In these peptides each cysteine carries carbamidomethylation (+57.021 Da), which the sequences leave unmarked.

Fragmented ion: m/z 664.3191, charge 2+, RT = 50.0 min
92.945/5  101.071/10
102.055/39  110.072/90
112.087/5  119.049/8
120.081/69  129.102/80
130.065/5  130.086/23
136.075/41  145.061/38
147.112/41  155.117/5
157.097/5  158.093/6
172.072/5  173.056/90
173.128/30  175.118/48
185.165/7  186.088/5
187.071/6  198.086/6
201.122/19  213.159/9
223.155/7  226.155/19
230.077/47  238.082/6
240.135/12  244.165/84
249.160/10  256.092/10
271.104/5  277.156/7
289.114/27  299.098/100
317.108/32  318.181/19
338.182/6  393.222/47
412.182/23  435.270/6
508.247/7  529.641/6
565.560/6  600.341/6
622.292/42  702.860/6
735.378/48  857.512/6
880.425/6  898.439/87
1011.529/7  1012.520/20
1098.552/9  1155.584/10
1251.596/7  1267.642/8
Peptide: (+43.01)-EGSIYLNDFAR
Chance of being right: 0.99
Calculated mass: 1326.6204 Da | Precursor error: +2.4 ppm | Explained intensity: 62% | Measured neutral mass: 1326.624 Da | Order not shown by the fragments: F9-A10
Ion assignments:
m/z 175.12: y(1) +R
m/z 393.22: y(3) +FA
m/z 508.25: y(4) +D
m/z 622.29: y(5) +N
m/z 735.38: y(6) +L
m/z 898.44: y(7) +Y
m/z 1011.53: y(8) +I
m/z 1098.55: y(9) +S
m/z 1155.58: y(10) +G
m/z 173.06: b(1) +(+43.01)-E
m/z 230.08: b(2) +G
m/z 317.11: b(3) +S
m/z 158.09: y(1)-NH3
m/z 880.43: y(7)-H2O
m/z 299.10: b(3)-H2O
m/z 412.18: b(4)-H2O
m/z 145.06: a(1)
m/z 289.11: a(3)
m/z 173.13: internal-SI-CO
m/z 201.12: internal-SI
m/z 249.16: internal-IY-CO
m/z 277.16: internal-IY
m/z 102.06: imm. E
m/z 112.09: imm. R-NH3
m/z 120.08: imm. F
m/z 136.08: imm. Y

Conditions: Sample source (organism): Homo sapiens. The sample: material: lung tissue; clinical group: lung squamous cell carcinoma tumor; method: label-free LC-MS/MS, Q Exactive, basic reversed-phase fractionation; fraction: bRPLC fraction 11. Protein cleavage by trypsin. Fragmentation was carried out by HCD.